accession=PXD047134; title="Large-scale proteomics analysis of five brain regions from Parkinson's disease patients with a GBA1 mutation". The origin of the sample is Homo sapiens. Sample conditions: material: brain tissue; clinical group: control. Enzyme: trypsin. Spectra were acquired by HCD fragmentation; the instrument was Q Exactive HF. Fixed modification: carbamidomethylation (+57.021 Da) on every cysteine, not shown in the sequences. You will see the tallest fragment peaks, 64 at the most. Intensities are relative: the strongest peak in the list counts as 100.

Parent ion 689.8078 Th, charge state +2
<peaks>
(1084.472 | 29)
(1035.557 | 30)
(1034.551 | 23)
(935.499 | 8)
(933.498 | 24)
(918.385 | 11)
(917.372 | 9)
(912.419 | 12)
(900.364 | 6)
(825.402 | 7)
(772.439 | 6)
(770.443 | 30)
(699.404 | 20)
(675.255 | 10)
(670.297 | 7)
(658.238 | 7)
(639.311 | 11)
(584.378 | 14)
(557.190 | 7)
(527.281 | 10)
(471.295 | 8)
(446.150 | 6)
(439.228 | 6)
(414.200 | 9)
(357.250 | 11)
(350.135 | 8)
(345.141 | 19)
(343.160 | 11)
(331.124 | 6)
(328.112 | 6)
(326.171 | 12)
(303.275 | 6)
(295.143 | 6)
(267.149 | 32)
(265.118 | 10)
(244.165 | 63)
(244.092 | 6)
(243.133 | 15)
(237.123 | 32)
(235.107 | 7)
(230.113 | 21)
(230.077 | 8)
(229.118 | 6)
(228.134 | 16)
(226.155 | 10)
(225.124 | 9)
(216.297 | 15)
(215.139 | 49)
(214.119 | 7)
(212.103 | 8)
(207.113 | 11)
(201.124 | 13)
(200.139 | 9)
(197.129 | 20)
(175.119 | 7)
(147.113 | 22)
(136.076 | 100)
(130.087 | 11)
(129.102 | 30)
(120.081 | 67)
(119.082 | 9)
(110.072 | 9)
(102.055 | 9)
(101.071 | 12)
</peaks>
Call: FFGN[Deamidated]SWAETYR, probability 85%
PTMs: deamidation on N4; Elemental formula: C65H83N15O19; Theoretical neutral mass: 1377.5990 Da; Precursor error: +1.5 ppm; Bonds covered: 6 of 10; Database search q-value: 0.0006; From protein: Aflatoxin B1 aldehyde reductase member 2 (AKR7A2, O43488); Location: 251-261; Protein's organism: Homo sapiens; Stretches of unproven order: G3-N4, A7-E8, T9-Y10
Fragment ions:
<peaks>
(1084.472 | 29) = y_9
(1035.557 | 30) = ?
(1034.551 | 23) = ?
(935.499 | 8) = ?
(933.498 | 24) = ?
(918.385 | 11) = ?
(917.372 | 9) = ?
(912.419 | 12) = y_7
(900.364 | 6) = ?
(825.402 | 7) = y_6
(772.439 | 6) = ?
(770.443 | 30) = ?
(699.404 | 20) = ?
(675.255 | 10) = ?
(670.297 | 7) = ?
(658.238 | 7) = ?
(639.311 | 11) = y_5
(584.378 | 14) = ?
(557.190 | 7) = ?
(527.281 | 10) = ?
(471.295 | 8) = ?
(446.150 | 6) = ?
(439.228 | 6) = y_3
(414.200 | 9) = ?
(357.250 | 11) = ?
(350.135 | 8) = ?
(345.141 | 19) = ?
(343.160 | 11) = ?
(331.124 | 6) = ?
(328.112 | 6) = ?
(326.171 | 12) = ?
(303.275 | 6) = ?
(295.143 | 6) = b_2
(267.149 | 32) = a_2
(265.118 | 10) = ?
(244.165 | 63) = ?
(244.092 | 6) = ?
(243.133 | 15) = ?
(237.123 | 32) = ?
(235.107 | 7) = ?
(230.113 | 21) = ?
(230.077 | 8) = ?
(229.118 | 6) = ?
(228.134 | 16) = ?
(226.155 | 10) = ?
(225.124 | 9) = ?
(216.297 | 15) = ?
(215.139 | 49) = ?
(214.119 | 7) = ?
(212.103 | 8) = ?
(207.113 | 11) = ?
(201.124 | 13) = ?
(200.139 | 9) = ?
(197.129 | 20) = ?
(175.119 | 7) = y_1
(147.113 | 22) = ?
(136.076 | 100) = immonium Y
(130.087 | 11) = ?
(129.102 | 30) = ?
(120.081 | 67) = immonium F
(119.082 | 9) = ?
(110.072 | 9) = ?
(102.055 | 9) = immonium E
(101.071 | 12) = ?
</peaks>